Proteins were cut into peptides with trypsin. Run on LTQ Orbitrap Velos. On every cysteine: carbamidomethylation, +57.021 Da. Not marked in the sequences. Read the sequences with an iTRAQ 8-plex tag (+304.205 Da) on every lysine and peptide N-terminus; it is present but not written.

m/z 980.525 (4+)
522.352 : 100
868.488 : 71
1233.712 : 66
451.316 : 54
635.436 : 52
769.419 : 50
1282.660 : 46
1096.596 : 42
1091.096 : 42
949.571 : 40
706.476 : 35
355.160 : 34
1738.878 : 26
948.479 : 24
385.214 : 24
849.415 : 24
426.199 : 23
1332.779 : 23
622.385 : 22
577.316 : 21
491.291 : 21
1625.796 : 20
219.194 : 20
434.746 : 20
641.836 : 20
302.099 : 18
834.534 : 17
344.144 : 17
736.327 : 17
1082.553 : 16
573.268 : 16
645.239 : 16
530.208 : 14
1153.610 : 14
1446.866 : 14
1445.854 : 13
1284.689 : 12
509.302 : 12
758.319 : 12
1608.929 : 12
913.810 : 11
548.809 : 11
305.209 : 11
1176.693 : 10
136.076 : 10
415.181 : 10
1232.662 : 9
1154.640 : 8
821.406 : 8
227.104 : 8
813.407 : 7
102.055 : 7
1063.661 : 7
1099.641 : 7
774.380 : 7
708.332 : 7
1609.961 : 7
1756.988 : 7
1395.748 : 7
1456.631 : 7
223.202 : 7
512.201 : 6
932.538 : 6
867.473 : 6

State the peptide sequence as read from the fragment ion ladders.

The precursor at m/z 980.525, charge 4+, has a neutral mass of 3918.071 Da.

y ions read from the C-terminal end; the starting point is water plus a proton (19.018):
y1 451.316: +432.298 = K(+304.21)
y2 522.352: +71.036 = A
y3 635.436: +113.084 = L/I
y4 706.476: +71.040 = A
y5 834.534: +128.058 = Q
y6 949.571: +115.037 = D
y8 1176.693: +227.122 = possibly A + R, or L/I + N, or Q + V
y9 1233.712: +57.019 = G
y10 1332.779: +99.067 = V
y11 1445.854: +113.075 = L/I
y12 1608.929: +163.075 = Y
What is left from the last y ion to MH+: 2310.15 = an unassigned stretch

The b series is read from the N-terminus and starts from a proton (1.007):
b2 509.302: +508.295 = possibly F + G, after taking off the terminal +304.21
b3 622.385: +113.083 = L/I
b4 769.419: +147.034 = M(+15.99)
b5 868.488: +99.069 = V
b7 1096.596: +228.108 = possibly D + L/I, or E + V, or M + P
b8 1153.610: +57.014 = G
b9 1282.660: +129.050 = E
b10 1395.748: +113.088 = L/I
b12 1625.796: +230.048 = perhaps D + D
b13 1738.878: +113.082 = L/I

From b 1738.878, y 1608.929 and the neutral mass: 572.28 = an unassigned stretch

Sequence with mass gaps: (508.295 Da)LM[Oxidation]V(228.108 Da)GEL(230.048 Da)L(572.28 Da)YLVG(227.122 Da)DQALAK. L stands for leucine or isoleucine, which have the same mass.

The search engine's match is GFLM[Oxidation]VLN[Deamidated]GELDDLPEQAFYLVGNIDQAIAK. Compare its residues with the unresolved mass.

[iTRAQ8plex]-GF weighs 508.295, for the gap of 508.295.
LN[Deamidated] weighs 228.111, for the gap of 228.108.
DD weighs 230.054, for the gap of 230.048.
PEQAF weighs 572.259, for the gap of 572.28.
NI weighs 227.127, for the gap of 227.122.
Its calculated mass is 3918.059 Da, and the precursor gives 3918.071.

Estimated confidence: 99%
Fragment matches:
m/z 102.055: immonium E
m/z 136.076: immonium Y
m/z 227.104: PE internal
m/z 302.099: N[Deamidated]GE internal
m/z 305.209: cleaved tag
m/z 344.144: LDD internal
m/z 355.160: PEQ internal
m/z 415.181: LN[Deamidated]GE internal
m/z 426.199: PEQA internal
m/z 451.316: y1
m/z 491.291: b2-18
m/z 509.302: b2
m/z 522.352: y2
m/z 573.268: PEQAF internal
m/z 622.385: b3
m/z 635.436: y3
m/z 706.476: y4
m/z 736.327: PEQAFY internal
m/z 769.419: b4
m/z 834.534: y5
m/z 868.488: b5
m/z 932.538: y6-17
m/z 949.571: y6
m/z 1091.096: y17^2
m/z 1096.596: b7
m/z 1153.610: b8
m/z 1176.693: y8
m/z 1233.712: y9
m/z 1282.660: b9
m/z 1332.779: y10
m/z 1395.748: b10
m/z 1445.854: y11
m/z 1446.866: y11 isotope
m/z 1608.929: y12
m/z 1625.796: b12
m/z 1738.878: b13